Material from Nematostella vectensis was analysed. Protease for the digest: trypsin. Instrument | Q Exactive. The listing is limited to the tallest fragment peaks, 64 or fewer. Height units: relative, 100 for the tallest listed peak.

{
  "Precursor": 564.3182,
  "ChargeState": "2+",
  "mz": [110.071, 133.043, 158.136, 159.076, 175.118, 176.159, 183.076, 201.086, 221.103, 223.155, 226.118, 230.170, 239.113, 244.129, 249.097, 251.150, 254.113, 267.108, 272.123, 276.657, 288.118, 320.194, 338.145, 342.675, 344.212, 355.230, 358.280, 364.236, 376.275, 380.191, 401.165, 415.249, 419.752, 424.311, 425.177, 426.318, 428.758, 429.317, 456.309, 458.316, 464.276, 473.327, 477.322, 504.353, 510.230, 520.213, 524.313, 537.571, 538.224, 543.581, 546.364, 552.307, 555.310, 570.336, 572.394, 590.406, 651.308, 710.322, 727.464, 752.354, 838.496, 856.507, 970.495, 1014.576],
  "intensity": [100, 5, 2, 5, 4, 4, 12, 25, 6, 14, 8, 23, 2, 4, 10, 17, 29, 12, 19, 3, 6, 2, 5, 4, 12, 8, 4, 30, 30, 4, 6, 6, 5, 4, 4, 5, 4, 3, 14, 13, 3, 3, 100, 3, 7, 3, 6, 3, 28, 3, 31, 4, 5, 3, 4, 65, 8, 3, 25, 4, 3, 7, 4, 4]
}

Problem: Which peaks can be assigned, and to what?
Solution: 110.071: immonium H, 477.322: y_2, 590.406: y_3, 364.236: y_4++, 376.275: y_1, 254.113: b_3-H2O, 538.224: b_5, 201.086: b_2, 727.464: y_4, 230.170: tag ion, 272.123: b_3, 251.150: int. HL, 223.155: int. HL-CO, 183.076: b_2-H2O, 267.108: int. EH, 249.097: int. EH-H2O, 355.230: y_4-H2O++, 651.308: b_6, 856.507: y_5, 510.230: a_5, 288.118: int. SAE, 401.165: b_4, 555.310: precursor-H2O++, 159.076: int. SA, 338.145: int. AEH, 419.752: y_5-H2O++, 425.177: int. SAEH, 572.394: y_3-H2O, 752.354: b_7, 1014.576: y_7, 244.129: a_3, 428.758: y_5++, 380.191: int. EHL, 520.213: b_5-H2O, 838.496: y_5-H2O, 464.276: y_6++, 239.113: int. EH-CO

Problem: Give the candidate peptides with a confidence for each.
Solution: (ac)-ASAEHLTK(tmt)
Confidence in the match: secure

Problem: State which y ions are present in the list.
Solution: y1, y2, y3, y4, y5, y6 and y7.